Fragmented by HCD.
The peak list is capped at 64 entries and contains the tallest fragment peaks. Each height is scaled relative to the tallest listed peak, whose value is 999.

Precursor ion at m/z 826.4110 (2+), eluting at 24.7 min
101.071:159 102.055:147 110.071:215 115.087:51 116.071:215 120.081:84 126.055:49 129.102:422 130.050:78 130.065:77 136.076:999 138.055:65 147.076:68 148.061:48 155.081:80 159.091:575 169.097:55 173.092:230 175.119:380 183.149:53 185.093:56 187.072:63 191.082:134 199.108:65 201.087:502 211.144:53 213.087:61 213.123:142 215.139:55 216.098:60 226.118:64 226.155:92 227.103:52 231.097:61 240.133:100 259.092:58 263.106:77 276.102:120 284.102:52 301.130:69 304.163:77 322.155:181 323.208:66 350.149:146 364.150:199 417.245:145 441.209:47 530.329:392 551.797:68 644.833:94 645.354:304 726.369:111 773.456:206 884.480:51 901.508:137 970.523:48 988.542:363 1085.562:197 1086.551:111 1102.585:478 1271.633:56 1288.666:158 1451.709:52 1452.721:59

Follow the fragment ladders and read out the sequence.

Precursor: m/z 826.4110; charge: 2+; neutral mass: 1650.807 Da.

Reading the y ions from the C-terminus, with water plus a proton (19.018) as the start:
y1 175.119: +156.101 = R
y2 304.163: +129.044 = E
y3 417.245: +113.082 = L/I
y4 530.329: +113.084 = L/I
y5 645.354: +115.025 = D
y6 773.456: +128.102 = K
y7 901.508: +128.052 = Q
y8 988.542: +87.034 = S
y9 1102.585: +114.043 = N
y10 1288.666: +186.081 = W
Delta (MH+ - last y): 363.15 = an unread stretch

b series, read from the N-terminus, starting from a proton (1.007):
b2 201.087: +200.080 = possibly A + E (order not shown)
b3 364.150: +163.063 = Y

That gives [200.080 Da]YWNSQKDLLER; these steps do not settle the rest. I and L are not distinguished.

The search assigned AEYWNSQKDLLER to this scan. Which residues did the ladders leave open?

Gap 200.080 -> AE (200.080)
Total: 1650.800 Da calculated, 1650.807 Da from the precursor.

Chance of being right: 99%
What each peak is: 136.076: imm(Y) | 159.091: imm(W) | 201.087: b2+ | 1102.585: y9+ | 530.329: y4+ | 175.119: y1+ | 988.542: y8+ | 645.354: y5+ | 173.092: a2+ | 773.456: y6+ | 364.150: b3+ | 1085.562: y9-NH3+ | 322.155: int. YW-CO | 101.071: imm(Q) | 1288.666: y10+ | 102.055: imm(E) | 350.149: int. YW | 417.245: y3+ | 901.508: y7+ | 726.369: y11++ | 644.833: y10++ | 304.163: y2+ | 301.130: int. WN | 551.797: y9++ | 216.098: int. SQ | 1271.633: y10-NH3+ | 884.480: y7-NH3+ | 970.523: y8-H2O+